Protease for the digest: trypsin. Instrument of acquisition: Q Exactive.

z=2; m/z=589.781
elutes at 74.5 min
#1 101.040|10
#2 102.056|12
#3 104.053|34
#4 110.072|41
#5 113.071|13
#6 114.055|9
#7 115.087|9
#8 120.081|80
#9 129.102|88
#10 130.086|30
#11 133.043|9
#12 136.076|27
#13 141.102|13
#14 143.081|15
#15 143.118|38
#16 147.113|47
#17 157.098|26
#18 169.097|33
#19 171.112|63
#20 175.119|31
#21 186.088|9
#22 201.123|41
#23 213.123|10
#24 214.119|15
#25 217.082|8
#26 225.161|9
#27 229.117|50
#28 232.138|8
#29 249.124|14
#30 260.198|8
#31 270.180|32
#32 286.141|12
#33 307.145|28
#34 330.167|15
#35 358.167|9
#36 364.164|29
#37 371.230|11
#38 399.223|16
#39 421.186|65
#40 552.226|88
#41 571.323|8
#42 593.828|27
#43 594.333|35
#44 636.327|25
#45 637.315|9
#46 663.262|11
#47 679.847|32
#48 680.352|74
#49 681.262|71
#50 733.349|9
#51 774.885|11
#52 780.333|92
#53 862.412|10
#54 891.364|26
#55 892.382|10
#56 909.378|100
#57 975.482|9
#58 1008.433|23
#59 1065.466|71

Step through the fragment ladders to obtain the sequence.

Taking the precursor at m/z 589.781 with its charge of 2+, we get a neutral mass of 1177.547 Da.

y ions: C-terminus first, starting mass water plus a proton (19.018):
y1 147.113: +128.095 = K
y2 307.145: +160.032 = C(+57.02)
y3 364.164: +57.019 = G
y4 421.186: +57.022 = G
y5 552.226: +131.040 = M
y6 681.262: +129.036 = E
y7 780.333: +99.071 = V
y8 909.378: +129.045 = E
y 1065.466: +156.088 = a gap that may be R, or G + V (this step gives no order)
Delta (MH+ - last y): 113.09 = L/I

b-ion ladder, read starting at the N-terminus, from a single proton (1.007):
b2 171.112: +170.105 = a gap that may be A + V, or G + L/I (this step gives no order)
b3 270.180: +99.068 = V
b4 399.223: +129.043 = E

From b 171.112, y 1065.466 and the neutral mass: 57.02 = G

The spectrum is assigned to LGVEVEMGGC(+57.02)K, calculated mass 1177.547 Da. Caveat: nothing in these steps tells L from I.

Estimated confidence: high
Fragment matches:
102.056 → imm. E
104.053 → imm. M
129.102 → y1-H2O
130.086 → y1-NH3
133.043 → imm. C(cam)
143.118 → a2
147.113 → y1
157.098 → GV internal
171.112 → b2
201.123 → VE-CO internal
229.117 → VE internal
270.180 → b3
286.141 → GVE internal
307.145 → y2
364.164 → y3
371.230 → a4
399.223 → b4
421.186 → y4
552.226 → y5
663.262 → y6-H2O
681.262 → y6
780.333 → y7
891.364 → y8-H2O
909.378 → y8
1065.466 → y10